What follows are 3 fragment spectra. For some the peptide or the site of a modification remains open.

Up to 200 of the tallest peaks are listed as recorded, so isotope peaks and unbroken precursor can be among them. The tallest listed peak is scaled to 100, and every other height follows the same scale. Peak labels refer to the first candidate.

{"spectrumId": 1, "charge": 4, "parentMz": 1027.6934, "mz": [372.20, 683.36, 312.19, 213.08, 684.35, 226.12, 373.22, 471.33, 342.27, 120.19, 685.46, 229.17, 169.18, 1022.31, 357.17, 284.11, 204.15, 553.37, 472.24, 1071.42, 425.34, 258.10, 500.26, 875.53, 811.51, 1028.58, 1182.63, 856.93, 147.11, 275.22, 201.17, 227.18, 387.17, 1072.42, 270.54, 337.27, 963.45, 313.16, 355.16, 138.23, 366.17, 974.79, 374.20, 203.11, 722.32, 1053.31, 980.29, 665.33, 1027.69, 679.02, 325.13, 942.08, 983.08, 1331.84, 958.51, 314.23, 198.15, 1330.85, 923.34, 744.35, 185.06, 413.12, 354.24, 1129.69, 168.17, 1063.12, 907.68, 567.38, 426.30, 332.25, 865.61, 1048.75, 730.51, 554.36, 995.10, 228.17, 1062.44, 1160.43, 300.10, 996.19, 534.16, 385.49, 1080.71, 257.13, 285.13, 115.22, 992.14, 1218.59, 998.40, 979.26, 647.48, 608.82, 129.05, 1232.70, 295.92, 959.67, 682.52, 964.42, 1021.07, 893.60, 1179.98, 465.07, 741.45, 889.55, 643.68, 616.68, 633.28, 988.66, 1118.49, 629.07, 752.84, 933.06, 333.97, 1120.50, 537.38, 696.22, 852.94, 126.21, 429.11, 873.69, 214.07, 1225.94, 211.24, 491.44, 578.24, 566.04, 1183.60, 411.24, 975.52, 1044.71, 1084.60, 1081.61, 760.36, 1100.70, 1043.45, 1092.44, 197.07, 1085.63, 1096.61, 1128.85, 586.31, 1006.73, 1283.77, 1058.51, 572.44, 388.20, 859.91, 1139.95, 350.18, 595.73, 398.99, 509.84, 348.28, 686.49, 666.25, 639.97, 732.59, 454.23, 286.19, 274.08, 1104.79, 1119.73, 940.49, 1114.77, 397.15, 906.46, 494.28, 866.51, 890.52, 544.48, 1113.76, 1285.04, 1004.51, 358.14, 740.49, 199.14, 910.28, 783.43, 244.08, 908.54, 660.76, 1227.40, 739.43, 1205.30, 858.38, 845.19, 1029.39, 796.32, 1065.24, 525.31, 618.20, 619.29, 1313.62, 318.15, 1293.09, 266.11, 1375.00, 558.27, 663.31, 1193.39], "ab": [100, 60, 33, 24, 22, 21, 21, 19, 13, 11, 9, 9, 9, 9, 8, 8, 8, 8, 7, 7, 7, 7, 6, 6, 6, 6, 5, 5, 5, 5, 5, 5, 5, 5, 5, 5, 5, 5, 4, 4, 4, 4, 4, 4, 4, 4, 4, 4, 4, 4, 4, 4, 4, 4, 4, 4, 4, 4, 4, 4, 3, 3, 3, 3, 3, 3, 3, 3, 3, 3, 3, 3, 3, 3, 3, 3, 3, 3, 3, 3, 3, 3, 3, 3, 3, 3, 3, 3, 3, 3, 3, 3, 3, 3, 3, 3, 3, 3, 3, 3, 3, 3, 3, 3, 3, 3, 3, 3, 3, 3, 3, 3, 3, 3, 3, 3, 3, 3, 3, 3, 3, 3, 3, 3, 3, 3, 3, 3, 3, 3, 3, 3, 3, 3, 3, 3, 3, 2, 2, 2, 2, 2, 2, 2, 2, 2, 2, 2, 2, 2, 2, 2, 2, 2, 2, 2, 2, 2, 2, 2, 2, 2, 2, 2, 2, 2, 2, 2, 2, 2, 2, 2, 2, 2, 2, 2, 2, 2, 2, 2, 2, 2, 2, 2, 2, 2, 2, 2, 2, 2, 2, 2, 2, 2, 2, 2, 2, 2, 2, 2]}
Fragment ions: nothing assigned
Matches: not identified

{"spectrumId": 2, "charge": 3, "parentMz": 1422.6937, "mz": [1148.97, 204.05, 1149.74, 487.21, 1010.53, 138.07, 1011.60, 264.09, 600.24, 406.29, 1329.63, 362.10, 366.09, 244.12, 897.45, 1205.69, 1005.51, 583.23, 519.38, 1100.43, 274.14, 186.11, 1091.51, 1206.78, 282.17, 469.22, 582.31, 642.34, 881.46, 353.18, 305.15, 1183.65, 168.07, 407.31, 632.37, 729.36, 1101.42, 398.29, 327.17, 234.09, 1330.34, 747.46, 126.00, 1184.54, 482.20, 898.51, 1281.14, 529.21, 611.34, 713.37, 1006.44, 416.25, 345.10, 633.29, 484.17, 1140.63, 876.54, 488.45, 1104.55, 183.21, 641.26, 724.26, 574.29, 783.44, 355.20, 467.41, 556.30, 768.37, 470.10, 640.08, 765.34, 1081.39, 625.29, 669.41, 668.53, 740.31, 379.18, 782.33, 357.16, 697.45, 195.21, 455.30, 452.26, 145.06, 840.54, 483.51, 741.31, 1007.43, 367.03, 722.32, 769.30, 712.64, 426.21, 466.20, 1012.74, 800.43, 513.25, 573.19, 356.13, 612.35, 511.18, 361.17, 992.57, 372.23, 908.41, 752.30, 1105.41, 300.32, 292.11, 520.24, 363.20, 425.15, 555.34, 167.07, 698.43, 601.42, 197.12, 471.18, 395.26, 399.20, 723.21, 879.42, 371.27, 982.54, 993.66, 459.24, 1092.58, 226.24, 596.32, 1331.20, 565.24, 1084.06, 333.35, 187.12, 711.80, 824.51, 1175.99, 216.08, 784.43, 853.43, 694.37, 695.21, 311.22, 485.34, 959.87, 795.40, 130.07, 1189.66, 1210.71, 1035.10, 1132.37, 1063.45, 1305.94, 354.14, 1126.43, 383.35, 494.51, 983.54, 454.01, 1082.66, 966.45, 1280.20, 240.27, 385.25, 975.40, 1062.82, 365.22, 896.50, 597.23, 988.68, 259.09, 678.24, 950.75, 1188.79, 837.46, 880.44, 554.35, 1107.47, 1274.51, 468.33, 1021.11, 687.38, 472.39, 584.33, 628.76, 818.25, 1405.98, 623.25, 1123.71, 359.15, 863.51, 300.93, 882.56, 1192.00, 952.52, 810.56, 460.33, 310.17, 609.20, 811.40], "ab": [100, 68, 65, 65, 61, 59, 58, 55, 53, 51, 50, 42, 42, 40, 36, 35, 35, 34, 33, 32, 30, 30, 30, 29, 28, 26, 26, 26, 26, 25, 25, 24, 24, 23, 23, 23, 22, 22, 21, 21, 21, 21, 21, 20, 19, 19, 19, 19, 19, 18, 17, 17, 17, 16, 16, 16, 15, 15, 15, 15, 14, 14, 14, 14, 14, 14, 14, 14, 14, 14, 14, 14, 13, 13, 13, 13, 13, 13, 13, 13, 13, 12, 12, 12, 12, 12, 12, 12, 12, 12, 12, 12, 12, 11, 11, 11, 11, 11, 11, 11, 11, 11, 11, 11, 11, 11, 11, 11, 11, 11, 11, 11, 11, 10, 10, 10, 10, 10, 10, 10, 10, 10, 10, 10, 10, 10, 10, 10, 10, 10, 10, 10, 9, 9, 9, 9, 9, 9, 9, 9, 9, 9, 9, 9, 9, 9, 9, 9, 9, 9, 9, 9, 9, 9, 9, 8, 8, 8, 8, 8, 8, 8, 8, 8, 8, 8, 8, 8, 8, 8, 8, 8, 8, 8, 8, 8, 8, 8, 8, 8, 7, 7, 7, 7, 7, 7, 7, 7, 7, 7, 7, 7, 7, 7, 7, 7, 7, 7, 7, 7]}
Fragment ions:
* 234.09 = y(2)
* 305.15 = y(3)
* 406.29 = y(4)
* 519.38 = y(5)
* 632.37 = y(6)
* 747.46 = y(7)
* 876.54 = y(8)
* 1005.51 = y(9)
* 1104.55 = y(10)
* 1205.69 = y(11)
* 1100.43 = y(21)++
* 1148.97 = y(22)++
* 1329.63 = y(25)++
* 244.12 = b(2)
* 345.10 = b(3)
* 416.25 = b(4)
* 487.21 = b(5)
* 600.24 = b(6)
* 697.45 = b(7)
* 810.56 = b(8)
* 881.46 = b(9)
* 952.52 = b(10)
* 130.07 = y(1)-NH3
* 327.17 = b(3)-H2O
* 469.22 = b(5)-H2O
* 582.31 = b(6)-H2O
* 863.51 = b(9)-H2O
* 520.24 = y(5) isotope
* 601.42 = b(6) isotope
* 882.56 = b(9) isotope
* 1006.44 = y(9) isotope
* 1105.41 = y(10) isotope
* 1206.78 = y(11) isotope
Matches: {"DQTAALPLAAEETANLPPS[Phospho]PPPSPASEQTVTVEEDLLTASK": "very weak", "DQTAALPLAAEETANLPPSPPPSPASEQT[Phospho]VTVEEDLLTASK": "very weak", "DQTAALPLAAEETANLPPSPPPS[Phospho]PASEQTVTVEEDLLTASK": "very weak", "DQTAALPLAAEETANLPPSPPPSPAS[Phospho]EQTVTVEEDLLTASK": "very weak"}
The doubt is over which residue is modified.
Protein's organism: Homo sapiens

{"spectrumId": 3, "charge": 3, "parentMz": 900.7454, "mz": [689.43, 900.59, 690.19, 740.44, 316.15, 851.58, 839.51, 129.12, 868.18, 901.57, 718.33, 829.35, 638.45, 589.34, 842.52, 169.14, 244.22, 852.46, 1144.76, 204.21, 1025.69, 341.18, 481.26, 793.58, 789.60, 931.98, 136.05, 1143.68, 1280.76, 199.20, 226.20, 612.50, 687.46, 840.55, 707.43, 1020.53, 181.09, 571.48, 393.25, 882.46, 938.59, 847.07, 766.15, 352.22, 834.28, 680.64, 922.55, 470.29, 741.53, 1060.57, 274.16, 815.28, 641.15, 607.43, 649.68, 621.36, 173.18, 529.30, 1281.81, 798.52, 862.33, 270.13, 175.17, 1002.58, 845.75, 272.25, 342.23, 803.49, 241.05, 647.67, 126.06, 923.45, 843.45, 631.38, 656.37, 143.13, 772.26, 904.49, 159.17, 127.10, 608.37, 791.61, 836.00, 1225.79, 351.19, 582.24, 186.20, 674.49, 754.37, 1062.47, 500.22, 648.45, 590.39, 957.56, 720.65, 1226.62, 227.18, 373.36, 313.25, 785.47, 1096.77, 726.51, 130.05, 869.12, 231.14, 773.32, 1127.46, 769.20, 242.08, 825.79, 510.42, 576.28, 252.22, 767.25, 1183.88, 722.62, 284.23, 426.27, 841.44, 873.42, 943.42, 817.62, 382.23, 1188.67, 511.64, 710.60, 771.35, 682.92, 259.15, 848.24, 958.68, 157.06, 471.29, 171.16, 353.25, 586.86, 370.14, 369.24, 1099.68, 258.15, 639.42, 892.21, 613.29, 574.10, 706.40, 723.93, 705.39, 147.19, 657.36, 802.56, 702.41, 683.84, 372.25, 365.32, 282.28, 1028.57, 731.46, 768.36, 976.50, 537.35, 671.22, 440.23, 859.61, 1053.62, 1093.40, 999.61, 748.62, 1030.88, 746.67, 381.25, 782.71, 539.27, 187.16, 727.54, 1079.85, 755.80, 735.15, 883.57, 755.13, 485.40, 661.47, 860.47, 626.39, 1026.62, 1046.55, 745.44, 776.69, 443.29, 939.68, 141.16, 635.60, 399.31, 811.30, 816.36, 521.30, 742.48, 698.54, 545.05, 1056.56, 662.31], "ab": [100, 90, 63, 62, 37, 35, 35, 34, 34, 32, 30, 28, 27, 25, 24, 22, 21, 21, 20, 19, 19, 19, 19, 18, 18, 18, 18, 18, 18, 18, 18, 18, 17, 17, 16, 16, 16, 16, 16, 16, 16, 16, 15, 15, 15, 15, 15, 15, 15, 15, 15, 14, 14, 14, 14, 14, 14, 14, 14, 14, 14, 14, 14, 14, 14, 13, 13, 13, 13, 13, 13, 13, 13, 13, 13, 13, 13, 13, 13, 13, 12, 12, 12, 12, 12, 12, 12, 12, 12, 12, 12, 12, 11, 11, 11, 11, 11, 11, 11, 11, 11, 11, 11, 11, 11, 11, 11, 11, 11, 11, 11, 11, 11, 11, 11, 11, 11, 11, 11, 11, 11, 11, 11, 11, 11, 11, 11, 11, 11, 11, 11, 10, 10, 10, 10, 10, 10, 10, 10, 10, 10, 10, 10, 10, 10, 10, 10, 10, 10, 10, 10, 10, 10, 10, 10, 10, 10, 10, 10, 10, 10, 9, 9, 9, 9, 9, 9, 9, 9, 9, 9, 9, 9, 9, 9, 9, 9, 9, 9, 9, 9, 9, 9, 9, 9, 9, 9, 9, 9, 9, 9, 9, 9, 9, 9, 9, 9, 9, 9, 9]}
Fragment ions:
* 175.17 = y(1)
* 369.24 = y(3)
* 426.27 = y(4)
* 612.50 = y(6)
* 740.44 = y(8)
* 839.51 = y(9)
* 938.59 = y(10)
* 1025.69 = y(11)
* 1280.76 = y(14)
* 689.43 = y(15)++
* 244.22 = b(2)
* 621.36 = b(5)
* 313.25 = b(3)-H3PO4
* 718.33 = b(6)-H2O
* 868.18 = precursor-H3PO4+++
* 136.05 = Imm-Y
* 741.53 = y(8) isotope
* 840.55 = y(9) isotope
* 939.68 = y(10) isotope
* 1026.62 = y(11) isotope
* 1281.81 = y(14) isotope
Matches: {"SRS[Phospho]PLDKDT[Phospho]YPPSASVVGASVGGHR": "moderate", "S[Phospho]RS[Phospho]PLDKDTYPPSASVVGASVGGHR": "very weak", "SRS[Phospho]PLDKDTY[Phospho]PPSASVVGASVGGHR": "very weak"}
The doubt is over which residue is modified.
Protein's organism: Homo sapiens

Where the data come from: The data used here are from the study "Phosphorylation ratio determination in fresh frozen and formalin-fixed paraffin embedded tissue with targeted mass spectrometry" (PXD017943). The sample was obtained from Homo sapiens. The spectra were recorded on Orbitrap Fusion Lumos. Fragments were measured at unit resolution, so match them within 0.5 m/z.